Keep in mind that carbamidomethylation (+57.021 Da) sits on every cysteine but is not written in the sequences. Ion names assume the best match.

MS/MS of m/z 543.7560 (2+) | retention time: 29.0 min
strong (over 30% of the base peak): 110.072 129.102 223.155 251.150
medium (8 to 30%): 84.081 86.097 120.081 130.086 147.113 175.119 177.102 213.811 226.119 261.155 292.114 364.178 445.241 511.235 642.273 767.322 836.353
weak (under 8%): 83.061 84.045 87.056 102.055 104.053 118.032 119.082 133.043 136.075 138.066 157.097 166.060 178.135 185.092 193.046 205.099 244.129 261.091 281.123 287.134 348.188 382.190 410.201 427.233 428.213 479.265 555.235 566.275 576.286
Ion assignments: Imm-H 110.07, a2 223.16, y1-H2O 129.10, b2 251.15, y4 445.24, Imm-K-NH3 84.08, Imm-L/I 86.10, y1 147.11, b5 642.27, y7 836.35, b3-H2O 364.18, b4 511.24, y2 261.16, y1-NH3 130.09, y4-NH3 428.21, y2-NH3 244.13, int. ME 261.09, Imm-M 104.05, int. PS-CO 157.10, b3 382.19, Imm-E-H2O 84.05, int. PS 185.09, Imm-E 102.06, y4-H2O 427.23, y5 576.29, Imm-N 87.06, y3 348.19
First choice: HLMEMPSNK, very high
Mods: none
Elemental formula: C45H75N13O14S2
Mass error: -2.2 ppm
Matched intensity: 76%
From protein: Cytosol aminopeptidase (DPMN_167154, A0A9D4IYI9)
Taxon: Dreissena polymorpha

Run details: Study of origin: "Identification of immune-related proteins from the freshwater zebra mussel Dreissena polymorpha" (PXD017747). Sample species: Dreissena polymorpha. Protease for the digest: trypsin. These spectra were measured on Q Exactive HF.